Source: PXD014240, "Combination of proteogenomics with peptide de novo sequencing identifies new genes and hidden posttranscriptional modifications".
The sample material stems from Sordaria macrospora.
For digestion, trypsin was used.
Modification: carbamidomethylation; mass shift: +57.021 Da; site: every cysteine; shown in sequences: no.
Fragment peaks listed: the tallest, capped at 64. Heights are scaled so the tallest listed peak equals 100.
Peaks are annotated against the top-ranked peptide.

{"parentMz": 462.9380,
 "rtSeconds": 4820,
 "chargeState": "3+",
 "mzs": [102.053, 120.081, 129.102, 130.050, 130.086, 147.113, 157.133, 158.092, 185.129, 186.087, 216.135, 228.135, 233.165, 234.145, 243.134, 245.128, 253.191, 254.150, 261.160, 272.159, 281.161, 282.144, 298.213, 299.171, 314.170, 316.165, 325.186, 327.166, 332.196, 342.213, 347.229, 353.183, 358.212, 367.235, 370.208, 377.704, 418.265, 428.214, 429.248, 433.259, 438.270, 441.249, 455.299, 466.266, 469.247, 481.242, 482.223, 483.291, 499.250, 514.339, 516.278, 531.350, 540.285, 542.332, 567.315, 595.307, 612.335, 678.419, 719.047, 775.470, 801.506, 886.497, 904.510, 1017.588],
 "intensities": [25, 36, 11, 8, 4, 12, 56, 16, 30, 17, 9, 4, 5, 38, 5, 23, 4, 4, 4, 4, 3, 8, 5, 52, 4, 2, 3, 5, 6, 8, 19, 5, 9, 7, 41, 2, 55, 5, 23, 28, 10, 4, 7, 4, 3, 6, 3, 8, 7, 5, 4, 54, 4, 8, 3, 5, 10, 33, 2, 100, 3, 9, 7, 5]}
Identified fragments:
775.470: y7
157.133: a2
418.265: y4
531.350: y5
299.171: b3
370.208: b4
234.145: y2
120.081: Imm-F
678.419: y6
185.129: b2
429.248: int PFIA
245.128: int PF
347.229: y3
186.087: int NA
158.092: int NA-CO
147.113: y1
129.102: y1-H2O
612.335: b6
358.212: int PFI
886.497: y8-H2O
216.135: y2-H2O
342.213: a4
483.291: b5
542.332: int PFIAL
282.144: b3-NH3
904.510: y8
455.299: a5
332.196: int FIA
595.307: b6-NH3
243.134: int LE
353.183: b4-NH3
233.165: int FI-CO
298.213: int IAL
1017.588: y9
428.214: int NALE
254.150: int ALS-H2O
466.266: b5-NH3
228.135: int LN
130.086: y1-NH3
314.170: int ALE
261.160: int FI
272.159: int ALS
281.161: b3-H2O
Rank 1: ALNALEPFIALSK
Probability: 99%
Close rivals: none close
Formula: C65H107N15O18; Cleavages seen: 11 of 12; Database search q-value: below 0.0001; Source protein: PCI domain-containing protein (SMACR_01611, A0A8S8ZZ57); Residues: 6-18; Species: Sordaria macrospora; Neutral mass: 1385.792 Da